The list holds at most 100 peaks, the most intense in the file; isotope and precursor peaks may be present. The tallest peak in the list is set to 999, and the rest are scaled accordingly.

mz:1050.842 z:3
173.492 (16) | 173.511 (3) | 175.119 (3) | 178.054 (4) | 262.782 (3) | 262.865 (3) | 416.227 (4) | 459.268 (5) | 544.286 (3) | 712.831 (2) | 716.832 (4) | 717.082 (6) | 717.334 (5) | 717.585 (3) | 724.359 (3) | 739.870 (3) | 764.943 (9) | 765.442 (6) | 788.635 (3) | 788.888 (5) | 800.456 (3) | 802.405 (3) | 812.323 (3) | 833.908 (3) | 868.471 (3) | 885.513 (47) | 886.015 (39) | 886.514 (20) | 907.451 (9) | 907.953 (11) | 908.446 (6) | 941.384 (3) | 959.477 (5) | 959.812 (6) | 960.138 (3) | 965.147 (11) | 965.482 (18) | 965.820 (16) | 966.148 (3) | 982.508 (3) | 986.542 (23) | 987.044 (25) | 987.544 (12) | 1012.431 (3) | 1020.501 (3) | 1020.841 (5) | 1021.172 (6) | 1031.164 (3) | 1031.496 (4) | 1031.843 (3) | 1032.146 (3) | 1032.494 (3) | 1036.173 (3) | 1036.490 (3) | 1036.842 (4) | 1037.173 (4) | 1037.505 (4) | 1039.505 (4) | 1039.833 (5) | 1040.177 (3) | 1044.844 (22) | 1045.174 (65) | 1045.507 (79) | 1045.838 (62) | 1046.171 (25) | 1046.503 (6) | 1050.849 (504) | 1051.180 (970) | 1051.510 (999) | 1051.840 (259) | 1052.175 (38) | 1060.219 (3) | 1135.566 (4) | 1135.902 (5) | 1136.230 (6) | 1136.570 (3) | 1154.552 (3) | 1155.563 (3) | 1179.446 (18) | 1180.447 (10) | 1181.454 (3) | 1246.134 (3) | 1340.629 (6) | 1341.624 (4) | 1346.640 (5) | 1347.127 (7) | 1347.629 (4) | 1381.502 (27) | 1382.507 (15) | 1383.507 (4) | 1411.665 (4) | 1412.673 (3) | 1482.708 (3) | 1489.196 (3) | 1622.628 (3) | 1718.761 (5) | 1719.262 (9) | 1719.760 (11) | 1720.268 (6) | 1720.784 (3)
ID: C[Carbamidomethyl]PHHERC[Carbamidomethyl]SDSDGLAPPQHLIRVEGNLR, high
Mods: carbamidomethylation on C1 and carbamidomethylation on C7
Formula: C130H208N46O42S2
Monoisotopic mass: 3149.4996 Da
Explained intensity: 91%
Bond coverage: 7 of 26
Species: Homo sapiens
Order not fixed by the main ion series: C1-P2, H3-D9, S10-D11, G12-L13, P15-E23, G24-L26
Peak annotations:
175.119	y1
459.268	y4
764.943	y13^2
800.456	y14^2
885.513	y16^2
986.542	y18^2
965.147	y25^3
1179.446	b9
1381.502	b11
1622.628	b14
1346.640	b23^2
1044.844	parent-H2O^3
1045.174	parent-NH3^3
1050.849	parent^3
765.442	y13^2+i
886.015	y16^2+i
886.514	y16^2+2i
965.482	y25^3+i
965.820	y25^3+2i
966.148	y25^3+3i
987.044	y18^2+i
987.544	y18^2+2i
1045.507	parent-NH3^3+i
1045.838	parent-NH3^3+2i
1046.171	parent-NH3^3+3i
1051.180	parent^3+i
1051.510	parent^3+2i
1051.840	parent^3+3i
1180.447	b9+i
1181.454	b9+2i
1382.507	b11+i
1383.507	b11+2i

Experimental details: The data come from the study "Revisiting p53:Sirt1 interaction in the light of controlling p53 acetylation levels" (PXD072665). The sample was obtained from Homo sapiens. The study examines how the deacetylase Sirt1 binds and deacetylates the tumor suppressor p53, using recombinant proteins expressed in E. coli. Acetylated and non-acetylated p53 variants (monomeric, dimeric, tetrameric) were incubated with Sirt1 and analysed by native MS, time-resolved deacetylation LC-MS and DSBU cross-linking MS. The sample: material: recombinant acetylated p53 with Sirt1; genotype: p53 wild type (tetrameric), acetylated by p300; treatment: Sirt1 deacetylation with NAD+; time: 0 min after Sirt1 addition; extract: ArgC digest. The method of fragmentation was HCD.